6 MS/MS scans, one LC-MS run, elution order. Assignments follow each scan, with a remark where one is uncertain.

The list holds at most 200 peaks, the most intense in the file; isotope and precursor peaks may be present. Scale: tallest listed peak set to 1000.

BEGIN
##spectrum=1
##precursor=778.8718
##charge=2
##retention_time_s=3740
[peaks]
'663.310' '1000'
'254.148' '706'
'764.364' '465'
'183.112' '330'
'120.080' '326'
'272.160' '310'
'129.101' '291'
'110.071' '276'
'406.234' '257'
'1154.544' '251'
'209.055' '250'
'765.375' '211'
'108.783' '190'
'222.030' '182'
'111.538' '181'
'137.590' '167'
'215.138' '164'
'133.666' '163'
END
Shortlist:
- LSAMGFSVTPC(cam)TTGK - 0.90
Mods: carbamidomethylation on C11
Molecular formula: C66H109N17O22S2
Explained intensity: 69%
Interpreted peaks: 663.310 (y6); 254.148 (b3-H2O); 764.364 (y7); 183.112 (b2-H2O); 120.080 (immonium F); 272.160 (b3); 129.101 (y1-H2O); 406.234 (y4); 1154.544 (y11)

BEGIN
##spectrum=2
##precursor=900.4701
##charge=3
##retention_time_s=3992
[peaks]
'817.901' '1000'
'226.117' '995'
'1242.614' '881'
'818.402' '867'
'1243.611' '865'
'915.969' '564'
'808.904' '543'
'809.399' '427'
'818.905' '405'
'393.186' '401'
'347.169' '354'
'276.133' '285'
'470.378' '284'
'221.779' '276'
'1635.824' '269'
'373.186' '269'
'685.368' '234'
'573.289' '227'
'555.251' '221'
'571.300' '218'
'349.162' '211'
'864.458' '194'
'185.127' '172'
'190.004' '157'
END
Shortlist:
- LAPQFQAIPVPGHTPGSHALLYNDR - 0.90
Mods: none
Molecular formula: C123H187N35O34
Explained intensity: 84%
Interpreted peaks: 817.901 (y15(2+)); 226.117 (int PQ); 1242.614 (y11); 818.402 (y15(2+) iso1); 1243.611 (y11 iso1); 915.969 (y17(2+)); 808.904 (y15-H2O(2+)); 809.399 (y15-H2O(2+) iso1); 818.905 (y15(2+) iso2); 393.186 (int PGHT); 347.169 (int FQA); 276.133 (int QF); 373.186 (int PQF); 685.368 (b6); 573.289 (y10(2+)); 864.458 (y7); 185.127 (b2)

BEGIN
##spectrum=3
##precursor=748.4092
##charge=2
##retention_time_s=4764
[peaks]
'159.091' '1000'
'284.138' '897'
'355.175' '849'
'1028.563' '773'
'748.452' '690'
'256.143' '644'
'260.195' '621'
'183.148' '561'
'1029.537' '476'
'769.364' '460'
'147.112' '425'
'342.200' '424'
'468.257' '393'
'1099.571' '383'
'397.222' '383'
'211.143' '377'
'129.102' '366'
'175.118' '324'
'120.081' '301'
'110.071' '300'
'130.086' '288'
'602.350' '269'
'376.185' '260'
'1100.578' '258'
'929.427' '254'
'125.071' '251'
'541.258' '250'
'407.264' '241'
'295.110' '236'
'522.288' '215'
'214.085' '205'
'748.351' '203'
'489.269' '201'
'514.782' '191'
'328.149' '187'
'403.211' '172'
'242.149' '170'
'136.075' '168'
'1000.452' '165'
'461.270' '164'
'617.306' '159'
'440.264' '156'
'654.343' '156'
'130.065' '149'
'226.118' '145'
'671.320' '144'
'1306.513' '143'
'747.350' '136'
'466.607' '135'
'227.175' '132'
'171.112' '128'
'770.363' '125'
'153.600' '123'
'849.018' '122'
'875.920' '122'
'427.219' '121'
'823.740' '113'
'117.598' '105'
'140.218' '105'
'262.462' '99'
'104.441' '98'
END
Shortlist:
- LPWAPTEVNIDIK - 0.99
Mods: none
Molecular formula: C70H110N16O20
Explained intensity: 44%
Interpreted peaks: 159.091 (immonium W); 355.175 (int PWA); 1028.563 (y9); 260.195 (y2); 183.148 (a2); 147.112 (y1); 342.200 (int IDI); 468.257 (b4); 397.222 (b3); 211.143 (b2); 129.102 (y1-H2O); 130.086 (y1-NH3); 602.350 (y5); 541.258 (int PTEVN); 514.782 (y9(2+)); 328.149 (int PTE); 440.264 (a4); 654.343 (int PTEVNI); 427.219 (int PTEV)

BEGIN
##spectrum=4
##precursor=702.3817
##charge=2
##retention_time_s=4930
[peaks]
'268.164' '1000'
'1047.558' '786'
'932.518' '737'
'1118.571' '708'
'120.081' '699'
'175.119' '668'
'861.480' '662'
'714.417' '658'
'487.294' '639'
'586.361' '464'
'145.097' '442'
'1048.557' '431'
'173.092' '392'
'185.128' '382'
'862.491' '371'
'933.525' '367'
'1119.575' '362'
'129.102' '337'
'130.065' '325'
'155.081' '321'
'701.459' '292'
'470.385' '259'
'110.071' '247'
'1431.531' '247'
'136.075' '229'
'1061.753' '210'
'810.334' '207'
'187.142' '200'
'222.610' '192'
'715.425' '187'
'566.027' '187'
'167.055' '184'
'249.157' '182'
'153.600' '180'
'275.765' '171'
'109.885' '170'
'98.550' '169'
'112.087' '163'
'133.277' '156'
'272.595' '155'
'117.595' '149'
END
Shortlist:
- ATLADAFQVALQR - 0.99
Mods: none
Molecular formula: C62H102N18O19
Explained intensity: 70%
Interpreted peaks: 268.164 (b3-H2O); 1047.558 (y9); 932.518 (y8); 1118.571 (y10); 120.081 (immonium F); 175.119 (y1); 861.480 (y7); 714.417 (y6); 487.294 (y4); 586.361 (y5); 145.097 (a2); 1048.557 (y9 iso1); 173.092 (b2); 185.128 (int LA); 862.491 (y7 iso1); 933.525 (y8 iso1); 1119.575 (y10 iso1); 155.081 (b2-H2O); 715.425 (y6 iso1); 112.087 (immonium R-NH3)

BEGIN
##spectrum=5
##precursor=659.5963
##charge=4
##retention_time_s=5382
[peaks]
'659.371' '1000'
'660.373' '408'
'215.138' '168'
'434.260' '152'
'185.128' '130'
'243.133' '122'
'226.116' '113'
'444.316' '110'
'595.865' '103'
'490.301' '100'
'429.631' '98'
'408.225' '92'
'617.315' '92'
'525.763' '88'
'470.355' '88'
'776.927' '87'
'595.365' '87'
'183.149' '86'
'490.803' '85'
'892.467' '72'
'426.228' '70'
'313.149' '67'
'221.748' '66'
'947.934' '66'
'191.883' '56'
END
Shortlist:
- IAFSGC(cam)LHDC(cam)ALTPIHDIGLLALK - 0.60
Interpreted peaks: 185.128 (b2); 444.316 (y4); 595.865 (y11(2+) iso1); 490.301 (y9(2+)); 595.365 (y11(2+)); 490.803 (y9(2+) iso1)

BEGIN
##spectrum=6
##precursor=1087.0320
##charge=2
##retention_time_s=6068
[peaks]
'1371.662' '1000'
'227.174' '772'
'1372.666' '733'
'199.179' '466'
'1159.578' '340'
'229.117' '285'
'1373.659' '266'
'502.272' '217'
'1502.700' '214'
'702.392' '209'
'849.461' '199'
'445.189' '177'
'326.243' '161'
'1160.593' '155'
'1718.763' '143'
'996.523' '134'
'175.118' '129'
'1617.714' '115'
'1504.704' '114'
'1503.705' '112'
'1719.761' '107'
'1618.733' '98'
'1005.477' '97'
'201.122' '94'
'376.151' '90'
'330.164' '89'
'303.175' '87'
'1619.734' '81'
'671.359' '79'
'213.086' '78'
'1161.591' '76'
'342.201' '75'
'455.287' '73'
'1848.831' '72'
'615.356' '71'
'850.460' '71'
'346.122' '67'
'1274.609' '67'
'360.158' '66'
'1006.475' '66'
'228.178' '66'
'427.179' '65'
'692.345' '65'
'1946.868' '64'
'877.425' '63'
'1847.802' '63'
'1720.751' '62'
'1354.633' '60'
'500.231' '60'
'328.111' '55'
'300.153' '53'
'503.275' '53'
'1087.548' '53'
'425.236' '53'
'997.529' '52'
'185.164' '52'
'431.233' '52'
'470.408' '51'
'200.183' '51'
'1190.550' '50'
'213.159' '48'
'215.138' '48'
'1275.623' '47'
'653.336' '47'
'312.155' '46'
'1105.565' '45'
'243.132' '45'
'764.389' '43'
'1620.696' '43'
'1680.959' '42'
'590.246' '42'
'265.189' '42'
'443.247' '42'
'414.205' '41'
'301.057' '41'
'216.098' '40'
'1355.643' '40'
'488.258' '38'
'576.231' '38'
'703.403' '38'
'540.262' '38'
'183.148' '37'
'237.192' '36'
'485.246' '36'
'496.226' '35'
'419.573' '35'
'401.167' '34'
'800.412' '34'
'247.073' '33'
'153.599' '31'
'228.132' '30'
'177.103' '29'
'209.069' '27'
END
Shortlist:
- IIVETDMPDYFFSIAQQR - 0.99
Mods: none
Molecular formula: C99H149N23O30S
Explained intensity: 79%
Interpreted peaks: 1371.662 (y11); 227.174 (b2); 1372.666 (y11 iso1); 199.179 (a2); 1159.578 (y9); 229.117 (int VE); 1373.659 (y11 iso2); 502.272 (y4); 1502.700 (y12); 702.392 (y6); 849.461 (y7); 445.189 (int VETD); 326.243 (b3); 1718.763 (y14); 996.523 (y8); 175.118 (y1); 1617.714 (y13); 1504.704 (y12 iso2); 1503.705 (y12 iso1); 1719.761 (y14 iso1); 201.122 (int SI); 376.151 (int PDY); 330.164 (int VET); 303.175 (y2); 671.359 (b6); 213.086 (int PD); 342.201 (int IVE); 455.287 (b4); 615.356 (y5); 850.460 (y7 iso1); 346.122 (int ETD); 1274.609 (y10); 228.178 (b2 iso1); 1946.868 (y16); 1847.802 (y15); 1720.751 (y14 iso2); 1354.633 (y11-NH3); 328.111 (int ETD-H2O); 503.275 (y4 iso1); 997.529 (y8 iso1); 185.164 (int IV-CO); 431.233 (y3); 200.183 (a2 iso1); 213.159 (int IV); 1275.623 (y10 iso1); 653.336 (b6-H2O); 312.155 (int VET-H2O); 443.247 (int IVET); 414.205 (y3-NH3); 1355.643 (y11-NH3 iso1); 485.246 (y4-NH3); 247.073 (int DM)

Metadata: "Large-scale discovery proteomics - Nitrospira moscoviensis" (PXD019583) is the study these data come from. Sample from Nitrospira moscoviensis. Cleaved with trypsin. MS/MS acquired on Q Exactive.